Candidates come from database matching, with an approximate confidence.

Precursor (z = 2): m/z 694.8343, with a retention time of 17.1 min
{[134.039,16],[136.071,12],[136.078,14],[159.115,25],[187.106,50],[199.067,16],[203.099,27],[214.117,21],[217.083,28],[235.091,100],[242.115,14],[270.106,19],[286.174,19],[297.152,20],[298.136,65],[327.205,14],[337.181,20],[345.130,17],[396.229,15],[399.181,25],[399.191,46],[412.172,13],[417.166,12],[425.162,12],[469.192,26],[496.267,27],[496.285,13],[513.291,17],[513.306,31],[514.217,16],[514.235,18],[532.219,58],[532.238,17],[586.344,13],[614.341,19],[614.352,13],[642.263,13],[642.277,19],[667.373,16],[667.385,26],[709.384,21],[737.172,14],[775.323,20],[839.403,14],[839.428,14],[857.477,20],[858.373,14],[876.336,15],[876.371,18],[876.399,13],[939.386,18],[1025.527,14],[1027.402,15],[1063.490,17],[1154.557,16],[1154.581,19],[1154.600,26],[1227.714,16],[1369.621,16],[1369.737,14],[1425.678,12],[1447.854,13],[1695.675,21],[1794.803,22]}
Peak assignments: y2 +TD = 235.091 | y5 +PAE = 532.219 | y8 +AGD = 775.323 | y9 +T = 876.371 | b2 +SV = 187.106 | b3 +V = 286.174 | b5 +NL = 513.306 | b6 +T = 614.352 | b11 = 1025.527 | b12 +E = 1154.557 | y2-H2O = 217.083 | y4-H2O = 417.166 | y5-H2O = 514.217 | y9-H2O = 858.373 | b5-NH3 = 496.285 | b7-H2O = 667.373 | b9-H2O = 839.428 | a2 = 159.115 | int GDP = 270.106 | int PAE = 298.136 | int VNL = 327.205 | int PAET = 399.191
Call: SVVNLTAGDPAETD
Estimated confidence: 99%
Modifications: none; Intensity explained: 46%; Bonds covered: 7 of 13; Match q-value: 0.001; Organism: Homo sapiens; Precursor neutral mass: 1387.654 Da

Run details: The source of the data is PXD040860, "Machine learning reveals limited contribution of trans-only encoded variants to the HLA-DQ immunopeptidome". The sample is from Homo sapiens. Conditions of this sample: run type: fraction series; strain: IHW09060; material: HLA-homozygous B lymphoblastoid cells; medium: RPMI with 15% fetal bovine serum and sodium pyruvate; extract: HLA-DQ-bound peptides (SPVL3 antibody affinity eluate); fraction: RP-HPLC fraction 19. The peptides were measured without protease digestion. Acquisition instrument: TripleTOF 5600.